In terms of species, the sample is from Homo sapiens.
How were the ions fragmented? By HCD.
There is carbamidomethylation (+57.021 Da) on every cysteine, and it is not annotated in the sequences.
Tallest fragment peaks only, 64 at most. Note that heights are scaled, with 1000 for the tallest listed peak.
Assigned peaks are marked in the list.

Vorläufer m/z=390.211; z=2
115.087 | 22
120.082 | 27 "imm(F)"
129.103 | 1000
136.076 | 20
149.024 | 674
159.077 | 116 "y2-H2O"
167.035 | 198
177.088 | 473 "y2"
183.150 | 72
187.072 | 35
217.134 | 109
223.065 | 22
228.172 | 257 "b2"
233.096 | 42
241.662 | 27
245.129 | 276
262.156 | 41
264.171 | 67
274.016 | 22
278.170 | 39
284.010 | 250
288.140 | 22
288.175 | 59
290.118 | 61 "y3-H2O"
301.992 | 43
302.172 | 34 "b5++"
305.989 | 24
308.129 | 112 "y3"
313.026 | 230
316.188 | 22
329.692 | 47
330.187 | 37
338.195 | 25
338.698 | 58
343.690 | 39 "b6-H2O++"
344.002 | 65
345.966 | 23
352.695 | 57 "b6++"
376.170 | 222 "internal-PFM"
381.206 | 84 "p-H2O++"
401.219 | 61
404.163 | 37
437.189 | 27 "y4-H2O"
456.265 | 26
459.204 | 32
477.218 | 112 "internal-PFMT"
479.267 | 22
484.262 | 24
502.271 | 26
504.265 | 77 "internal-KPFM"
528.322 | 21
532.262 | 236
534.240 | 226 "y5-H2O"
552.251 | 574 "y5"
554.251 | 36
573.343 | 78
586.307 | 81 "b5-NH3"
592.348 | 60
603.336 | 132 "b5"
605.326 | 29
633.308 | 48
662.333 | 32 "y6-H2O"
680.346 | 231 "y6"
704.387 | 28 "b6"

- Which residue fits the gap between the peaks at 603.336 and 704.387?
  The spacing comes out at 101.051. That corresponds to threonine (T), residue mass 101.048.

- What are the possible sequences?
  VKPFMTG
Estimated confidence: very likely
Other candidates: nothing close

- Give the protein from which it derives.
  Translationally-controlled tumor protein (TPT1, P13693), residues 111 to 117; number of other genes with the same peptide: 1.

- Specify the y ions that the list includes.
  y2, y3, y5 and y6.

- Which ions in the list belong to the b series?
  b2, b5 and b6.